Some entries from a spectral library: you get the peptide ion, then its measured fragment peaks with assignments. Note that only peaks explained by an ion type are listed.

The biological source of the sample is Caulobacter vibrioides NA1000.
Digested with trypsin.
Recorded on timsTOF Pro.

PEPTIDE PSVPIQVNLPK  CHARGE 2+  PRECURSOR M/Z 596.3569
244.163 (3%) (y2)
266.147 (6%) (b3-18)
284.157 (3%) (b3)
476.277 (2%) (b5-18)
494.293 (3%) (b5)
504.310 (8%) (y9^2+)
552.306 (4%) (int PIQVN)
570.354 (2%) (y5)
587.355 (3%) (prec-18^2+)
622.352 (2%) (b6)
665.395 (10%) (int PIQVNL)
698.422 (3%) (y6)
811.498 (2%) (y7)
908.554 (100%) (y8)
948.556 (2%) (b9)
1094.659 (6%) (y10)
1191.705 (69%) (prec)
How sure: 99%